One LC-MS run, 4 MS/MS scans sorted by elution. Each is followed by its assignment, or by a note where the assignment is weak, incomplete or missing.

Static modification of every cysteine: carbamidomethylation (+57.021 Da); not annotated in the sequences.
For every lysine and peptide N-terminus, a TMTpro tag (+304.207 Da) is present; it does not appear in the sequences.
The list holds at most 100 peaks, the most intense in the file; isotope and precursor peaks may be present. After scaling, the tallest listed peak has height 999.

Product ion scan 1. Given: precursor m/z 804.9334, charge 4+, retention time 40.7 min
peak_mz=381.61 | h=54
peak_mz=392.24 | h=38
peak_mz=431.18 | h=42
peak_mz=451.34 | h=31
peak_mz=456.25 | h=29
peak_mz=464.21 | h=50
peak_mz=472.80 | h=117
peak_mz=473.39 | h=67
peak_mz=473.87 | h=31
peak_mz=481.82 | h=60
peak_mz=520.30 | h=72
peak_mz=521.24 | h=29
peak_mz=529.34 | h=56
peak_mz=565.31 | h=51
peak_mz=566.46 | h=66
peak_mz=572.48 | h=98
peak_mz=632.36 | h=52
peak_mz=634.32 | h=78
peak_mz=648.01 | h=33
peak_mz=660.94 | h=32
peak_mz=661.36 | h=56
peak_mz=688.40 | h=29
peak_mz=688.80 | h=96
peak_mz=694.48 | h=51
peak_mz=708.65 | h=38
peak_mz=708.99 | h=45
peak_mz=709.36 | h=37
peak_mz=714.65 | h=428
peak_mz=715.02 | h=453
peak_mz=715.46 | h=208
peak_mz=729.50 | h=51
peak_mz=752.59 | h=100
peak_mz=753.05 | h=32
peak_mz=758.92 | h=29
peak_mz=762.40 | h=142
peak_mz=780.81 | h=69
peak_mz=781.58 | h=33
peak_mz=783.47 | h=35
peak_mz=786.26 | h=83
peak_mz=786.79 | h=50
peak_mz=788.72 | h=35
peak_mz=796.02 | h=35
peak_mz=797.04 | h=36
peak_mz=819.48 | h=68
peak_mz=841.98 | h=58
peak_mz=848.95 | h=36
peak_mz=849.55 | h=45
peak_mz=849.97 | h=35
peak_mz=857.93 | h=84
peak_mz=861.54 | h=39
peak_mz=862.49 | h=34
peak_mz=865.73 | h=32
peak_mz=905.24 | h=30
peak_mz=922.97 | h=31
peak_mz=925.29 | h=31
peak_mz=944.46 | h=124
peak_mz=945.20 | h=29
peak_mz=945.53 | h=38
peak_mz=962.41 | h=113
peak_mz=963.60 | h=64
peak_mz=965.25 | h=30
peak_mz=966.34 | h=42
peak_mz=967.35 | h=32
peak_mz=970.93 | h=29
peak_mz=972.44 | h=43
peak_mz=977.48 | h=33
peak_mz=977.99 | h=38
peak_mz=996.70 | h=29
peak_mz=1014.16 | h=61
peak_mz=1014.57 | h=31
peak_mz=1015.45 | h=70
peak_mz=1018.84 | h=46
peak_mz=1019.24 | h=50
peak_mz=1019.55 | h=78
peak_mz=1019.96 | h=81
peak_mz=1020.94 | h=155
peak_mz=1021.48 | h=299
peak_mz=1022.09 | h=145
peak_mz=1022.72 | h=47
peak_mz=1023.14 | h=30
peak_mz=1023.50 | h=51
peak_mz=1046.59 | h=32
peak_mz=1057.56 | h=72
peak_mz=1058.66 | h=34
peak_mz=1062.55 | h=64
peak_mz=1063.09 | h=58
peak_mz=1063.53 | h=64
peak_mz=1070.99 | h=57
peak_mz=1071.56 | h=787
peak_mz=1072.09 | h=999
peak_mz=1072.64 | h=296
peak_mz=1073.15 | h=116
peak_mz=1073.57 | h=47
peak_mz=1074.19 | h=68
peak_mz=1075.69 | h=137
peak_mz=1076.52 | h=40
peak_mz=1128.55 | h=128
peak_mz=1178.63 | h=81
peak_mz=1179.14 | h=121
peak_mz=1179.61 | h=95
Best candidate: SQNQVTIPSQDQEHGHKENK
Chance of being right: 0.99
Other contenders: none close
Peaks accounted for: 392.24 -> b1 | 451.34 -> y1 | 520.30 -> b2 | 521.24 -> b2+i | 565.31 -> y2 | 634.32 -> b3 | 715.02 -> y13^3 | 762.40 -> b4 | 786.26 -> y15^3 | 857.93 -> y9^2 | 861.54 -> b5 | 944.46 -> b6-18 | 962.41 -> b6 | 963.60 -> b6+i | 1071.56 -> y13^2 | 1075.69 -> b7 | 1076.52 -> b7+i | 1128.55 -> y14^2 | 1178.63 -> y15^2

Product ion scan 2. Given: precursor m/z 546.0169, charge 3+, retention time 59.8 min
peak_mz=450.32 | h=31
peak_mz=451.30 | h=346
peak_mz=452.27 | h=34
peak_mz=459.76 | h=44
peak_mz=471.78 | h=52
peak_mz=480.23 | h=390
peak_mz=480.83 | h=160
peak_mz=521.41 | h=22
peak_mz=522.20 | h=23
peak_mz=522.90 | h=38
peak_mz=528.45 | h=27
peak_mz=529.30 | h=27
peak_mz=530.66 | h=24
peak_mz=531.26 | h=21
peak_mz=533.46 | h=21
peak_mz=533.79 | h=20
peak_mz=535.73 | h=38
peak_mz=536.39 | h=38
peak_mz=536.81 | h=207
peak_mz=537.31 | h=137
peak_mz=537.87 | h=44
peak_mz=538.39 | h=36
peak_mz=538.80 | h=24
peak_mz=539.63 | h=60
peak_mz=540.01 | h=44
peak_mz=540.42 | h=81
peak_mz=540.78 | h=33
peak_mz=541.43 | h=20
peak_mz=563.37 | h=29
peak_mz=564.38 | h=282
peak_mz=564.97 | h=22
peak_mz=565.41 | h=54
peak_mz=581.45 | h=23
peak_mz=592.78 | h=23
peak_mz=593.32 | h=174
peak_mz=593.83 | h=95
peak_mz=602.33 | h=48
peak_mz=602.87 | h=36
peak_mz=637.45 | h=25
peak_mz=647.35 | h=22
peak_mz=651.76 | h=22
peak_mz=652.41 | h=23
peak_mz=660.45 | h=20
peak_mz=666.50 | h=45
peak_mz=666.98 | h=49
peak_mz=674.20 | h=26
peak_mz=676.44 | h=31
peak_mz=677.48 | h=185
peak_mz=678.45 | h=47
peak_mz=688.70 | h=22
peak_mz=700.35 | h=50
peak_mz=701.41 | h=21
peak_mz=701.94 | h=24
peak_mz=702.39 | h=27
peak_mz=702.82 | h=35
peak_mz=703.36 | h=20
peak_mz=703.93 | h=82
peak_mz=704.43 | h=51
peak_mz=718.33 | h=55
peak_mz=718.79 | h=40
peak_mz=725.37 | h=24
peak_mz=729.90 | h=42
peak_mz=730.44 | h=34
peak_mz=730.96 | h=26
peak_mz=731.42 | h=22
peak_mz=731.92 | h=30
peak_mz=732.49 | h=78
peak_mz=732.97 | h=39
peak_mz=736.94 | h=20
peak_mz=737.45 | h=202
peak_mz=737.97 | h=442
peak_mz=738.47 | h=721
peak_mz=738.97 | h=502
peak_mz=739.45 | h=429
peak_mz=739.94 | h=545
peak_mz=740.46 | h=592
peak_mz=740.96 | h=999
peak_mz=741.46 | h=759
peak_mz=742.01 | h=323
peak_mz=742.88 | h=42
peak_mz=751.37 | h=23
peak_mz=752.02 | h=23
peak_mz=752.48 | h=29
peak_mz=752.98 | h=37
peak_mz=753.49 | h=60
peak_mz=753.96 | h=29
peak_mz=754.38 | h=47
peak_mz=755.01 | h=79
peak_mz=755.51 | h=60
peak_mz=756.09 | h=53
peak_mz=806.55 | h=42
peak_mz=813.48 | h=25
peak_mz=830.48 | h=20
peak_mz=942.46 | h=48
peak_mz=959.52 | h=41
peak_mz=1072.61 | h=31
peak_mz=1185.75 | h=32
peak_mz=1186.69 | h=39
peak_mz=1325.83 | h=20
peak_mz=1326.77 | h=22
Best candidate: RQGALELIK
Chance of being right: 0.90
Other contenders: none close
Peaks accounted for: 451.30 -> y1 | 452.27 -> y1+i | 480.23 -> b6^2 | 536.81 -> b7^2 | 540.42 -> parent-18^3 | 564.38 -> y2 | 593.32 -> b8^2 | 677.48 -> y3 | 678.45 -> y3+i | 806.55 -> y4 | 830.48 -> b5 | 959.52 -> b6 | 1072.61 -> b7 | 1185.75 -> b8

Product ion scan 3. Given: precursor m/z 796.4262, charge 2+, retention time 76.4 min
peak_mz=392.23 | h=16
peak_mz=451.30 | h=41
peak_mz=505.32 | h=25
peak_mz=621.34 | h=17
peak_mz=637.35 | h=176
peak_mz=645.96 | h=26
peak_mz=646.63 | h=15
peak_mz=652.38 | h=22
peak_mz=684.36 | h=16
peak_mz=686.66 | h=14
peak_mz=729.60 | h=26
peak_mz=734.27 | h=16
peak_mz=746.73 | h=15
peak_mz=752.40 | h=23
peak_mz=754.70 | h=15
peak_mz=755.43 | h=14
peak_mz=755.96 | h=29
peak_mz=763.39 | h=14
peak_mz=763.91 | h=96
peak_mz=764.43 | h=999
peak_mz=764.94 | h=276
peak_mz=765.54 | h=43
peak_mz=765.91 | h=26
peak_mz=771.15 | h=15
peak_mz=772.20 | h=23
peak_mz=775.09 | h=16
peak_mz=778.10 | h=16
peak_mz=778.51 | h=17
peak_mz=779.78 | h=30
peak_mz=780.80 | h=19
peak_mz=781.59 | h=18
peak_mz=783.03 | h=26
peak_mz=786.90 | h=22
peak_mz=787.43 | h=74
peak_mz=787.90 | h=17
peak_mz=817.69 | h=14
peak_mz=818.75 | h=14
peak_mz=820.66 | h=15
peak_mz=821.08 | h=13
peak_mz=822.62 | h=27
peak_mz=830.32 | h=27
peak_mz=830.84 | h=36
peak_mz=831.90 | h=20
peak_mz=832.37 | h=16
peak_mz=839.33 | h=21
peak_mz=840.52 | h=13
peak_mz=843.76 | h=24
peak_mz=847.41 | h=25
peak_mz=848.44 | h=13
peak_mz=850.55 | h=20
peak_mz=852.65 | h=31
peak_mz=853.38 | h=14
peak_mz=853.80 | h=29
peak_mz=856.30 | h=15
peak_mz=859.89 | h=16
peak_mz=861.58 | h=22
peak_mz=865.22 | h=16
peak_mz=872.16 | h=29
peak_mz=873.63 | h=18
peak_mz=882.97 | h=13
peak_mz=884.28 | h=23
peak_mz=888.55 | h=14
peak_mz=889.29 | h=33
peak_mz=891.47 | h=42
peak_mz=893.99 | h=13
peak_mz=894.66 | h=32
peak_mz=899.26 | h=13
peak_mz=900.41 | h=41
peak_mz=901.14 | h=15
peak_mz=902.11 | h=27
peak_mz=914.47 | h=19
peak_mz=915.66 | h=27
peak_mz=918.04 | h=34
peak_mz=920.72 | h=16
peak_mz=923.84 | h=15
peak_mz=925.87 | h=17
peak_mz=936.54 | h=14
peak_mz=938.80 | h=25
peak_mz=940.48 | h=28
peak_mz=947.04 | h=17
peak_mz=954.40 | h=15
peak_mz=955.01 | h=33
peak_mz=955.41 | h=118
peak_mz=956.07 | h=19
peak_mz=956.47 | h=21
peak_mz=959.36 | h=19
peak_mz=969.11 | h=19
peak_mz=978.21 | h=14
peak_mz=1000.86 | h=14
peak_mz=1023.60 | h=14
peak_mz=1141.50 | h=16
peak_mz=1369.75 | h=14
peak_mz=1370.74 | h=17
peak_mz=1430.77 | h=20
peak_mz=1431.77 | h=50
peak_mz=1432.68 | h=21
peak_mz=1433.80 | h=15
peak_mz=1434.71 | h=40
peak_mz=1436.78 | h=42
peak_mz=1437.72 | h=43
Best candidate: SLM[+15.9949]GMDWK
Chance of being right: 0.75
Other contenders: SLMGM[+15.9949]DWK (0.15)
These differ only in where the modification sits.
Peaks accounted for for the first candidate: 451.30 -> y1 | 505.32 -> b2 | 637.35 -> y2 | 652.38 -> b3 | 752.40 -> y3 | 787.43 -> parent-18^2 | 940.48 -> y5 | 955.41 -> b6

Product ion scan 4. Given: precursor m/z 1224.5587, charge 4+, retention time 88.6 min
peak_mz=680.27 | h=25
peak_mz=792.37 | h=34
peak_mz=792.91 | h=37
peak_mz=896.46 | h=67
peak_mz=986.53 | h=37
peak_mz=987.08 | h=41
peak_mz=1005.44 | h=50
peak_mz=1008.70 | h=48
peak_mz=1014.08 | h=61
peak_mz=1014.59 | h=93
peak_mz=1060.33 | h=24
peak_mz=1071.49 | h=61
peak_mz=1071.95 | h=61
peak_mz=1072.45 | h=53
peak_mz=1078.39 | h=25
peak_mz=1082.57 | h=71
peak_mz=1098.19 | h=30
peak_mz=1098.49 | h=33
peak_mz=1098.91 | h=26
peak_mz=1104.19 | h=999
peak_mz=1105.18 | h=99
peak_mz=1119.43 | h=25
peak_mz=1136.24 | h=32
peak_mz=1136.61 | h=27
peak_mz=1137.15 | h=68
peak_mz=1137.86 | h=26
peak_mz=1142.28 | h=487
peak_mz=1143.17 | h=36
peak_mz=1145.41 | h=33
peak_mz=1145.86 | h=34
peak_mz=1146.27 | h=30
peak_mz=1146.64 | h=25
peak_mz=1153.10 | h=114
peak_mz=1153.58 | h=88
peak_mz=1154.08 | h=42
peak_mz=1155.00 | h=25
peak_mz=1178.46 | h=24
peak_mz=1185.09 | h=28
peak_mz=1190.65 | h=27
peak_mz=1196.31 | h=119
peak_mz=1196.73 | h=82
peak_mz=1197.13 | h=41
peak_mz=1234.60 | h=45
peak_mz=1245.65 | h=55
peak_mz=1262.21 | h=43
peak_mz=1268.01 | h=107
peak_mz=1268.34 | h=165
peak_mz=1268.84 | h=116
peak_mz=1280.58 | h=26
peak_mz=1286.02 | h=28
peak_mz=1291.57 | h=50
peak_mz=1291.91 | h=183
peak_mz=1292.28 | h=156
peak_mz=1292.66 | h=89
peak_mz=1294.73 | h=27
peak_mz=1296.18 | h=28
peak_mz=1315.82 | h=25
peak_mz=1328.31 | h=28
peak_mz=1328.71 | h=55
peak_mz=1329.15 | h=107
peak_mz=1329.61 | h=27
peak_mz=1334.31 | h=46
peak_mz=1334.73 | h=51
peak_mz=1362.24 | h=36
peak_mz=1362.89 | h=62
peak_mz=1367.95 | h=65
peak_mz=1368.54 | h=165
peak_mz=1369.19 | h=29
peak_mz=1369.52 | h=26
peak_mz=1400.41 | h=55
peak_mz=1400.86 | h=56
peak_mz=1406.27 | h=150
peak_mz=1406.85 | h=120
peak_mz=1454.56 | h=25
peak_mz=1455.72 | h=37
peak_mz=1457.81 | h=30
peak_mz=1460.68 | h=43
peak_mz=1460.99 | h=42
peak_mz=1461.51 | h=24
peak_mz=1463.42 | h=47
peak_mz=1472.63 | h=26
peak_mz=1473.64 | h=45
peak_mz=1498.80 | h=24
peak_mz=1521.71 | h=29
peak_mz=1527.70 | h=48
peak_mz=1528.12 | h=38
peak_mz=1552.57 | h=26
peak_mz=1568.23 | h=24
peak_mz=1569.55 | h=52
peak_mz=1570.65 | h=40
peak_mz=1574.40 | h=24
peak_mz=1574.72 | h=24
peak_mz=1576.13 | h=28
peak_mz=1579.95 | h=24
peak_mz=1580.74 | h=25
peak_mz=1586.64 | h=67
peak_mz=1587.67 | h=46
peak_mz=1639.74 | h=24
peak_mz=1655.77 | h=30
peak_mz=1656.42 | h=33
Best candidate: WESNYNTQATNYNPGDQSTDYGIFQINSHYWCNNGK
Chance of being right: 0.90
Other contenders: none close
Peaks accounted for: 896.46 -> y5 | 1082.57 -> y6 | 1098.49 -> b6 | 1153.10 -> y16^2 | 1245.65 -> y7 | 1368.54 -> y20^2 or b21-18^2 | 1406.27 -> b22^2

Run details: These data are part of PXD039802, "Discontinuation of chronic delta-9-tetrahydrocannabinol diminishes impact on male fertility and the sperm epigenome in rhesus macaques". Sample source (organism): Macaca mulatta. The proteins were cleaved with trypsin. Analysis was carried out on Orbitrap Fusion. Low-resolution MS/MS; allow 0.5 m/z on fragment masses.